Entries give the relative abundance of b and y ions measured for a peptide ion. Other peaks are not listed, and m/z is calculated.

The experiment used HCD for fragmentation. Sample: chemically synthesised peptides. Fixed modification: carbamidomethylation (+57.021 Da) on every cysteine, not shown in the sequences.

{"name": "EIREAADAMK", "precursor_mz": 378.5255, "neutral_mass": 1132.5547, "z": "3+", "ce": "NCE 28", "peak_list": [[147.113, 75, "y1"], [232.612, 2, "y4^2"], [278.153, 62, "y2"], [349.190, 61, "y3"], [399.235, 6, "b3"], [446.221, 23, "y8^2"], [464.217, 100, "y4"], [502.763, 8, "y9^2"], [528.278, 7, "b4"], [535.254, 42, "y5"], [599.315, 11, "b5"], [785.379, 6, "b7"]]}

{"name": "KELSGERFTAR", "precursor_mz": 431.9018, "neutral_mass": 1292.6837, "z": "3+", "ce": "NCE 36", "peak_list": [[175.119, 25, "y1"], [246.156, 4, "y2"], [258.145, 2, "b2"], [325.690, 11, "y5^2"], [347.204, 7, "y3"], [390.212, 1, "y6^2"], [418.722, 6, "y7^2"], [462.238, 26, "y8^2"], [494.272, 14, "y4"], [518.780, 71, "y9^2"], [583.302, 100, "y10^2"]]}

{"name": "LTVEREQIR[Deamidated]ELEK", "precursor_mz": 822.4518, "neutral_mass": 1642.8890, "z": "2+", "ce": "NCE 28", "peak_list": [[147.113, 41, "y1"], [215.139, 17, "b2"], [276.155, 52, "y2"], [389.239, 58, "y3"], [518.282, 100, "y4"], [563.814, 17, "b9^2"], [599.351, 5, "b5"], [628.336, 39, "b10^2"], [675.367, 20, "y5"], [684.878, 14, "b11^2"], [715.386, 8, "y11^2"], [728.394, 32, "b6"], [749.399, 6, "b12^2"], [856.452, 35, "b7"], [969.536, 63, "b8"], [1126.621, 19, "b9"], [1255.664, 45, "b10"], [1368.748, 35, "b11"], [1497.791, 30, "b12"]]}

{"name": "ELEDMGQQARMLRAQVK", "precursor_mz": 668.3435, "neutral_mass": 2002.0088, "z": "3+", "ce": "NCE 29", "peak_list": [[147.113, 5, "y1"], [243.134, 15, "b2"], [246.181, 1, "y2"], [487.203, 2, "b4"], [536.824, 2, "y9^2"], [600.853, 7, "y10^2"], [664.883, 7, "y11^2"], [693.393, 67, "y12^2"], [758.914, 48, "y13^2"], [816.427, 71, "y14^2"], [880.948, 100, "y15^2"], [928.959, 4, "b16^2"], [937.490, 5, "y16^2"]]}

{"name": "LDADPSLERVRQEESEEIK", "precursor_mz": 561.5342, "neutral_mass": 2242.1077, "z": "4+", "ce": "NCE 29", "peak_list": [[147.113, 7, "y1"], [229.118, 22, "b2"], [260.197, 13, "y2"], [300.155, 2, "b3"], [415.182, 2, "b4"], [605.314, 2, "y5"], [610.318, 100, "y15^3"], [648.660, 10, "y16^3"], [672.340, 86, "y17^3"], [701.868, 1, "y11^2"], [710.682, 98, "y18^3"], [914.974, 2, "y15^2"], [992.466, 5, "b17^2"]]}

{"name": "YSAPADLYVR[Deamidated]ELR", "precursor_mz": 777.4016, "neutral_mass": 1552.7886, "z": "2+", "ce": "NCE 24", "peak_list": [[175.119, 4, "y1"], [251.103, 5, "b2"], [288.203, 3, "y2"], [322.140, 4, "b3"], [417.246, 5, "y3"], [419.193, 1, "b4"], [490.230, 2, "b5"], [574.331, 8, "y4"], [605.257, 3, "b6"], [616.835, 100, "y10^2"], [652.354, 42, "y11^2"], [673.399, 9, "y5"], [695.870, 2, "y12^2"], [718.341, 3, "b7"], [836.462, 17, "y6"], [881.404, 2, "b8"], [949.547, 7, "y7"], [980.472, 2, "b9"], [1064.573, 8, "y8"], [1135.611, 5, "y9"], [1232.663, 25, "y10"], [1303.700, 3, "y11"]]}

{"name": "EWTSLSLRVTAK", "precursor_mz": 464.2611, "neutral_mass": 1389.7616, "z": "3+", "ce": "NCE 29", "peak_list": [[147.113, 9, "y1"], [218.150, 5, "y2"], [316.129, 2, "b2"], [319.198, 2, "y3"], [344.229, 2, "y6^2"], [387.745, 23, "y7^2"], [418.266, 1, "y4"], [444.287, 29, "y8^2"], [487.803, 70, "y9^2"], [538.327, 100, "y10^2"], [574.367, 2, "y5"], [631.367, 3, "y11^2"], [687.451, 4, "y6"], [774.483, 17, "y7"], [887.567, 6, "y8"], [974.599, 2, "y9"]]}

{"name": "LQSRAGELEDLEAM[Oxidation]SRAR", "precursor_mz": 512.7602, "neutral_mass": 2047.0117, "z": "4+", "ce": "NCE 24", "peak_list": [[242.150, 13, "b2"], [354.185, 6, "y6^2"], [371.696, 5, "b7^2"], [418.706, 9, "y7^2"], [428.238, 5, "b8^2"], [436.219, 4, "y11^3"], [475.248, 11, "y8^2"], [492.759, 6, "b9^2"], [532.761, 32, "y9^2"], [550.273, 5, "b10^2"], [573.953, 2, "y15^3"], [597.283, 28, "y10^2"], [602.964, 100, "y16^3"], [645.650, 47, "y17^3"], [653.825, 6, "y11^2"], [742.384, 9, "b7"], [855.468, 3, "b8"]]}

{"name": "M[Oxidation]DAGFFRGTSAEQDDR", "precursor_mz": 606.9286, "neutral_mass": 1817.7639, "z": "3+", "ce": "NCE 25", "peak_list": [[175.119, 4, "y1"], [263.070, 31, "b2"], [290.146, 15, "y2"], [331.641, 1, "y5^2"], [334.107, 22, "b3"], [367.159, 1, "y6^2"], [391.128, 2, "b4"], [405.173, 3, "y3"], [410.675, 2, "y7^2"], [421.187, 1, "b7^2"], [500.221, 2, "b9^2"], [533.231, 9, "y4"], [538.197, 2, "b5"], [543.737, 1, "b10^2"], [567.760, 5, "y10^2"], [579.256, 2, "b11^2"], [641.295, 22, "y11^2"], [643.777, 2, "b12^2"], [662.274, 8, "y5"], [707.806, 1, "b13^2"], [714.829, 16, "y12^2"], [733.311, 7, "y6"], [743.339, 100, "y13^2"], [765.320, 3, "b14^2"], [778.858, 69, "y14^2"], [820.343, 6, "y7"], [836.372, 26, "y15^2"], [841.366, 14, "b7"], [978.412, 2, "y9"]]}

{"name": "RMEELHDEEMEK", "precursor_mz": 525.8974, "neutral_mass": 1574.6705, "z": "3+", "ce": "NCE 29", "peak_list": [[147.113, 27, "y1"], [398.692, 26, "b6^2"], [407.196, 4, "y3"], [456.206, 36, "b7^2"], [459.187, 32, "y7^2"], [515.729, 38, "y8^2"], [520.727, 24, "b8^2"], [536.238, 3, "y4"], [546.234, 43, "b4"], [585.248, 100, "b9^2"], [650.768, 31, "b10^2"], [659.318, 44, "b5"], [665.281, 4, "y5"], [715.290, 35, "b11^2"], [780.308, 41, "y6"], [796.377, 3, "b6"], [917.367, 9, "y7"]]}

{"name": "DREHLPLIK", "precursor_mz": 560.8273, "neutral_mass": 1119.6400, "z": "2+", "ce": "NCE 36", "peak_list": [[147.113, 44, "y1"], [260.197, 34, "y2"], [269.622, 5, "b4^2"], [272.135, 4, "b2"], [326.164, 38, "b5^2"], [373.281, 4, "y3"], [374.690, 74, "b6^2"], [401.178, 4, "b3"], [431.233, 45, "b7^2"], [470.334, 28, "y4"], [487.775, 5, "b8^2"], [503.314, 7, "y8^2"], [538.237, 37, "b4"], [583.418, 1, "y5"], [651.321, 100, "b5"], [748.374, 3, "b6"], [861.458, 51, "b7"], [974.542, 14, "b8"]]}

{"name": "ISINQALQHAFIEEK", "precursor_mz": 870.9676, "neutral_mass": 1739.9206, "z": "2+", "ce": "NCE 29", "peak_list": [[147.113, 41, "y1"], [201.123, 47, "b2"], [276.155, 83, "y2"], [405.198, 66, "y3"], [428.250, 18, "b4"], [518.282, 69, "y4"], [627.346, 21, "b6"], [665.350, 57, "y5"], [714.367, 94, "y12^2"], [736.388, 66, "y6"], [770.910, 47, "y13^2"], [814.426, 54, "y14^2"], [873.446, 92, "y7"], [1001.505, 73, "y8"], [1005.548, 19, "b9"], [1076.585, 18, "b10"], [1114.589, 98, "y9"], [1185.626, 100, "y10"], [1223.653, 68, "b11"], [1313.685, 21, "y11"], [1336.737, 45, "b12"], [1427.728, 22, "y12"], [1465.780, 18, "b13"]]}

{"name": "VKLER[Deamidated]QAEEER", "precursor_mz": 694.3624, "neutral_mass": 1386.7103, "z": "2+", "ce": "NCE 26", "peak_list": [[175.119, 15, "y1"], [228.171, 59, "b2"], [304.162, 43, "y2"], [341.255, 18, "b3"], [433.204, 19, "y3"], [459.717, 2, "y7^2"], [470.297, 21, "b4"], [562.247, 14, "y4"], [580.781, 16, "y9^2"], [627.382, 2, "b5"], [633.284, 32, "y5"], [644.828, 44, "y10^2"], [755.441, 5, "b6"], [761.342, 100, "y6"], [826.478, 6, "b7"], [918.428, 29, "y7"], [955.521, 7, "b8"], [1047.470, 35, "y8"], [1084.563, 15, "b9"], [1160.554, 80, "y9"], [1213.606, 7, "b10"]]}